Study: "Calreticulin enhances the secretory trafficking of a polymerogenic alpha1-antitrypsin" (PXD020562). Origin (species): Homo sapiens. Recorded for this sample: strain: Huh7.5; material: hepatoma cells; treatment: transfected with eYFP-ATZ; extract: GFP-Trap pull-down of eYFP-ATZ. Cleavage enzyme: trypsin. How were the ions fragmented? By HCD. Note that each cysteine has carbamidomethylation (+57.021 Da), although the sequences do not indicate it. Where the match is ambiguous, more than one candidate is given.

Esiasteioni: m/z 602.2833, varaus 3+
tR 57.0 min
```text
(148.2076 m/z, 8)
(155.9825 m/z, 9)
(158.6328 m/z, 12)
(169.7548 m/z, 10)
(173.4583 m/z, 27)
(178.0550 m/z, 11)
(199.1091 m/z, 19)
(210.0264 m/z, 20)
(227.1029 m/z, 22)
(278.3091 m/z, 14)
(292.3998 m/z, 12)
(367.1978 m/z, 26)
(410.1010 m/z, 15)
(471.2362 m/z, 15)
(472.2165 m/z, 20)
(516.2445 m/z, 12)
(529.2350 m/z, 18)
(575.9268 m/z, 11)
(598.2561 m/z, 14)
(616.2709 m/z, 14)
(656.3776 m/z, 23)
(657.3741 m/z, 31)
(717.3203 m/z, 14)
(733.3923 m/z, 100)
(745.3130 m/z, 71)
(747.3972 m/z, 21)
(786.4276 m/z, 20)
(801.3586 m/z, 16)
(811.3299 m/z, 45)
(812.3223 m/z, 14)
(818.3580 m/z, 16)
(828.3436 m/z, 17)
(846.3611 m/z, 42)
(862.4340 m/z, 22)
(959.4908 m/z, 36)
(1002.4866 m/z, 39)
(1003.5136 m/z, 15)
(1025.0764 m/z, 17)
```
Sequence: READGSETPEPFAAEAK
Match probability: 90%
Other possibilities: nothing close
Modifications: none; Chemical formula: C76H117N21O30; Calculated mass: 1803.8275 Da; Taxon: Homo sapiens
Fragment assignments:
```text
(148.2076 m/z, 8) [none]
(155.9825 m/z, 9) [none]
(158.6328 m/z, 12) [none]
(169.7548 m/z, 10) [none]
(173.4583 m/z, 27) [none]
(178.0550 m/z, 11) [none]
(199.1091 m/z, 19) [int TP]
(210.0264 m/z, 20) [none]
(227.1029 m/z, 22) [int PE]
(278.3091 m/z, 14) [none]
(292.3998 m/z, 12) [none]
(367.1978 m/z, 26) [y7++]
(410.1010 m/z, 15) [none]
(471.2362 m/z, 15) [y9-H2O++]
(472.2165 m/z, 20) [b4]
(516.2445 m/z, 12) [int PFAAE]
(529.2350 m/z, 18) [b5]
(575.9268 m/z, 11) [none]
(598.2561 m/z, 14) [b6-H2O]
(616.2709 m/z, 14) [b6]
(656.3776 m/z, 23) [none]
(657.3741 m/z, 31) [none]
(717.3203 m/z, 14) [a7]
(733.3923 m/z, 100) [y7]
(745.3130 m/z, 71) [b7]
(747.3972 m/z, 21) [none]
(786.4276 m/z, 20) [none]
(801.3586 m/z, 16) [none]
(811.3299 m/z, 45) [none]
(812.3223 m/z, 14) [none]
(818.3580 m/z, 16) [none]
(828.3436 m/z, 17) [b8-H2O]
(846.3611 m/z, 42) [b8]
(862.4340 m/z, 22) [y8]
(959.4908 m/z, 36) [y9]
(1002.4866 m/z, 39) [none]
(1003.5136 m/z, 15) [none]
(1025.0764 m/z, 17) [none]
```